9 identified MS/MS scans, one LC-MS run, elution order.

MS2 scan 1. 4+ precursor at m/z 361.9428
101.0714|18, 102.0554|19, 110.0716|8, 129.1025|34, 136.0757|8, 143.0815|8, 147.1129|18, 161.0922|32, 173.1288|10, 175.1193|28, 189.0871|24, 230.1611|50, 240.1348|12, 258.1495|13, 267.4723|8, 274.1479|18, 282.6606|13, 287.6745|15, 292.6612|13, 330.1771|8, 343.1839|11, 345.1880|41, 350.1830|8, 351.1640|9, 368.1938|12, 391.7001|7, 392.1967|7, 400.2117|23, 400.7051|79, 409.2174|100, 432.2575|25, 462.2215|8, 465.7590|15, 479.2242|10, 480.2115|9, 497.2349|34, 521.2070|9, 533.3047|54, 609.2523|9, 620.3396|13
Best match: EKQELQDDKRR
Match probability: 0.99
Precursor mass error: -0.6 ppm
Observed mass: 1443.742 Da
Explained peaks:
ion	m/z
y1	175.1193
y3++	230.1611
y4++	287.6745
y5++	345.1880
y6++	409.2174
y7++	465.7590
y6-H2O++	400.2117
y6-NH3++	400.7051
b2-H2O	240.1348
b3-H2O	368.1938
b4-H2O	497.2349
a1	102.0554
imm. Q	101.0714

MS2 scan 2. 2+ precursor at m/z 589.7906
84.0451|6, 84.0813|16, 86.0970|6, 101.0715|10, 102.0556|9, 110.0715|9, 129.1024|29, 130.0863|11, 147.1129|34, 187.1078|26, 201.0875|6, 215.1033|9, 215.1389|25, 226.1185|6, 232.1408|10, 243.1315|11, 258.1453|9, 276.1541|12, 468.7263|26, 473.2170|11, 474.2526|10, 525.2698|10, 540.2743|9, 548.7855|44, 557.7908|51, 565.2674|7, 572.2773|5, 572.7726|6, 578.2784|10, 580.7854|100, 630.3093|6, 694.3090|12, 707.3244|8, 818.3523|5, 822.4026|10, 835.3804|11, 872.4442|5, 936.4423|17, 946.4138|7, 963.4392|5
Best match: ELNKEM(ox)AAEK
Match probability: 0.99
Precursor mass error: +1.5 ppm
Observed mass: 1177.567 Da
Explained peaks:
ion	m/z
y1	147.1129
y2	276.1541
y5	565.2674
y6	694.3090
y7	822.4026
y8	936.4423
y8++	468.7263
y9++	525.2698
b2	243.1315
y1-H2O	129.1024
y1-NH3	130.0863
y2-H2O	258.1453
y6-CH4SO	630.3093
y8-CH4SO	872.4442
a1	102.0556
a2	215.1389
parent-CH4SO++	557.7908
parent-H2O++	580.7854
internal AE	201.0875
imm. E-H2O	84.0451
imm. K-NH3	84.0813
imm. L/I	86.0970

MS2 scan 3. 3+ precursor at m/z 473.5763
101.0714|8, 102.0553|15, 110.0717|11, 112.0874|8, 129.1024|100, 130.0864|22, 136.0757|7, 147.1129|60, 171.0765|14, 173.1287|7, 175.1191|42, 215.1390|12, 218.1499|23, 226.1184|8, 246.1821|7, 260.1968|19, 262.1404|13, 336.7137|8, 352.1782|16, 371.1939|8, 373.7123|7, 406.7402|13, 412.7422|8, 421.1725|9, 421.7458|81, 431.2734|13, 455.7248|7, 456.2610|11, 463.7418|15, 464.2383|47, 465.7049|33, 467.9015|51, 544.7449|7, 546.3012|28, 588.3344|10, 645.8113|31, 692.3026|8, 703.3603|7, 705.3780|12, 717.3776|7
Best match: KSQKDDEEQIAK
Match probability: 0.99
Precursor mass error: +1.5 ppm
Observed mass: 1417.707 Da
Explained peaks:
ion	m/z
y1	147.1129
y2	218.1499
y5	588.3344
y6	717.3776
y11++	645.8113
b9++	544.7449
y1-H2O	129.1024
y1-NH3	130.0864
y8-NH3++	465.7049
parent-NH3+++	467.9015
internal EQI	371.1939
imm. Q	101.0714
imm. E	102.0553

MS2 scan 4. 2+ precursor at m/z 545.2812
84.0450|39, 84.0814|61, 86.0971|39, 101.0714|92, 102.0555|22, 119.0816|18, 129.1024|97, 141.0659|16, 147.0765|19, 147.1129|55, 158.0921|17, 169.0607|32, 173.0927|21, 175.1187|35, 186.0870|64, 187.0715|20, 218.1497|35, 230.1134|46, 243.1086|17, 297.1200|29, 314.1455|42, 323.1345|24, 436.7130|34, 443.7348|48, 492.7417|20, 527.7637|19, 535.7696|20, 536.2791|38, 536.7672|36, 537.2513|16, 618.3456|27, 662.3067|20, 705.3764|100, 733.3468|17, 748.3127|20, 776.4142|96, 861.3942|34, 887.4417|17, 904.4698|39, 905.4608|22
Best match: ANQASETAVAK
Match probability: 0.99
Precursor mass error: +1.5 ppm
Observed mass: 1088.548 Da
Explained peaks:
ion	m/z
y1	147.1129
y2	218.1497
y6	618.3456
y7	705.3764
y8	776.4142
y9	904.4698
b2	186.0870
b3	314.1455
y1-H2O	129.1024
y9-NH3	887.4417
y9-H2O++	443.7348
b2-NH3	169.0607
b3-NH3	297.1200
a2	158.0921
parent-H2O++	536.2791
parent-NH3++	536.7672
internal TA	173.0927
internal NQ	243.1086
imm. E-H2O	84.0450
imm. K-NH3	84.0814
imm. Q	101.0714
imm. E	102.0555

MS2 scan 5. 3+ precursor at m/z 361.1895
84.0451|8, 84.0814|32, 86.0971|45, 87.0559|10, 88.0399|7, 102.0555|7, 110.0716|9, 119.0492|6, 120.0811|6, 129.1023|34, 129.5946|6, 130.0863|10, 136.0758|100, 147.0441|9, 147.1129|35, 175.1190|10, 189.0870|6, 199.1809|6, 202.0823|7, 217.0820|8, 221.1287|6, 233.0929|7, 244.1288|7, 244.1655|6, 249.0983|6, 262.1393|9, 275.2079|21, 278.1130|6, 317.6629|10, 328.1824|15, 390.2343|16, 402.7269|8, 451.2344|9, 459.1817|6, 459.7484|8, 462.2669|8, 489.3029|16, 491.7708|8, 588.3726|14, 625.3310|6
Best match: YNSEVVDKK
Match probability: 0.99
Precursor mass error: +1.4 ppm
Observed mass: 1080.547 Da
Explained peaks:
ion	m/z
y1	147.1129
y2	275.2079
y3	390.2343
y4	489.3029
y5	588.3726
y7++	402.7269
y8++	459.7484
b2	278.1130
y1-H2O	129.1023
y1-NH3	130.0863
y2-NH3++	129.5946
y8-NH3++	451.2344
internal SE-CO	189.0870
internal NS	202.0823
internal SE	217.0820
internal DK	244.1288
imm. E-H2O	84.0451
imm. K-NH3	84.0814
imm. N	87.0559
imm. D	88.0399
imm. E	102.0555
imm. Y	136.0758

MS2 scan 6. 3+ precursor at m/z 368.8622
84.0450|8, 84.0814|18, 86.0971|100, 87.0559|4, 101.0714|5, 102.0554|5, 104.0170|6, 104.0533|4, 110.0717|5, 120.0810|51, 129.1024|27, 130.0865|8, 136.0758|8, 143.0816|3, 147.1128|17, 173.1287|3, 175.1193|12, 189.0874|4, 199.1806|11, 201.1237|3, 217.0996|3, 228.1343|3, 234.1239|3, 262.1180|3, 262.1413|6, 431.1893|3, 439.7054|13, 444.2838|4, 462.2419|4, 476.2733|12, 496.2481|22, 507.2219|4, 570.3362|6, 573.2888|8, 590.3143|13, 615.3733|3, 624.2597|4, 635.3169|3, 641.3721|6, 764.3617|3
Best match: LLNEKDMNK
Match probability: 0.99
Precursor mass error: +0.2 ppm
Observed mass: 1103.565 Da
Explained peaks:
ion	m/z
y1	147.1128
y4	507.2219
y5	635.3169
y6	764.3617
y7++	439.7054
y8++	496.2481
y1-H2O	129.1024
y1-NH3	130.0865
y7-NH3++	431.1893
a2	199.1806
internal LN	228.1343
imm. E-H2O	84.0450
imm. K-NH3	84.0814
imm. L/I	86.0971
imm. N	87.0559
imm. E	102.0554
imm. M	104.0533

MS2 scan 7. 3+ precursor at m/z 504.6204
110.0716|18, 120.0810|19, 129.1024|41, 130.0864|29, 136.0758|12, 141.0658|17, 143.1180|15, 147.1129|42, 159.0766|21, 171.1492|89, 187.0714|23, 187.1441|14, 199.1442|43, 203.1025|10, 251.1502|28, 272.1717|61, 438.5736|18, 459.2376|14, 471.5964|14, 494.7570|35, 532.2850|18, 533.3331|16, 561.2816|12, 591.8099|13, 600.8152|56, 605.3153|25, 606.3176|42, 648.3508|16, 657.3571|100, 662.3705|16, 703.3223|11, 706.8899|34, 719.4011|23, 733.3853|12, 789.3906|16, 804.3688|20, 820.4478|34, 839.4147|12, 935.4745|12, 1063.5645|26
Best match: VVLHSADKELSSVK
Match probability: 0.99
Precursor mass error: +2.6 ppm
Observed mass: 1510.839 Da
Explained peaks:
ion	m/z
y1	147.1129
y5	533.3331
y6	662.3705
y10	1063.5645
y10++	532.2850
y11++	600.8152
y12++	657.3571
y12+++	438.5736
y13++	706.8899
y13+++	471.5964
b2	199.1442
y1-H2O	129.1024
y1-NH3	130.0864
y11-H2O++	591.8099
y12-H2O++	648.3508
a2	171.1492
internal SA-H2O	141.0658
internal SA	159.0766
internal AD	187.0714
internal LH	251.1502
imm. H	110.0716

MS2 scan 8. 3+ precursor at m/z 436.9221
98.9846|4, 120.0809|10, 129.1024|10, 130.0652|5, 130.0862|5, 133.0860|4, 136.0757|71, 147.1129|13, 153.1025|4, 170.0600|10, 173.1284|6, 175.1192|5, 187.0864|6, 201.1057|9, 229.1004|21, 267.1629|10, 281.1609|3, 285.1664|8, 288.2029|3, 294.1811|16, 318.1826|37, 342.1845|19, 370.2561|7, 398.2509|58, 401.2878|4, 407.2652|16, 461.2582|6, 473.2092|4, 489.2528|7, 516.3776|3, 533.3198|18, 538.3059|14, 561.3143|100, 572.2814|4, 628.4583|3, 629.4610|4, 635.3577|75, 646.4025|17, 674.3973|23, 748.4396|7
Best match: RQLYLPMLFK
Match probability: 0.99
Precursor mass error: +1.6 ppm
Observed mass: 1307.744 Da
Explained peaks:
ion	m/z
y1	147.1129
y2	294.1811
y3	407.2652
y4	538.3059
y5	635.3577
y5++	318.1826
y6	748.4396
b2	285.1664
b3	398.2509
b4	561.3143
b4++	281.1609
b5	674.3973
y1-H2O	129.1024
y1-NH3	130.0862
a3	370.2561
a4	533.3198
a5	646.4025
internal PM-CO	201.1057
internal PM	229.1004
internal LPM	342.1845
internal PMLF	489.2528
imm. F	120.0809
imm. Y	136.0757

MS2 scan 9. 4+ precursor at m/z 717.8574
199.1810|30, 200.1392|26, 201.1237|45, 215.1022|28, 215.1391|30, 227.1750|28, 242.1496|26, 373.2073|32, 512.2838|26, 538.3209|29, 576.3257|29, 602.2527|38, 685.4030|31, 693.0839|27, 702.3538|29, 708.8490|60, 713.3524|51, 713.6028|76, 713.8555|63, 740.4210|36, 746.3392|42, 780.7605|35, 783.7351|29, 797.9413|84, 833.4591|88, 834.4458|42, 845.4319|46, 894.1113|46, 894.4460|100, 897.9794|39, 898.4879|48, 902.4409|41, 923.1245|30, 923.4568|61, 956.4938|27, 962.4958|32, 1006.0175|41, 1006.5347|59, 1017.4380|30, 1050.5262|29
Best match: TSM(ox)NAHSLSEEADSLKHQLDVVIAEK
Match probability: 0.90
Precursor mass error: +1.2 ppm
Observed mass: 2867.400 Da
Explained peaks:
ion	m/z
y10++	576.3257
y13++	740.4210
y14++	797.9413
y15++	833.4591
y16++	897.9794
y17++	962.4958
y18++	1006.0175
y24+++	894.1113
y25+++	923.1245
b11++	602.2527
parent-H2O++++	713.3524
parent-NH3++++	713.6028
parent-NH3++++ M+1	713.8555
y24+++ M+1	894.4460
y16++ M+1	898.4879
y25+++ M+1	923.4568

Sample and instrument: Sample from Homo sapiens. Sample details: material: glioblastoma cell line cells. Tandem mass spectra were obtained by HCD.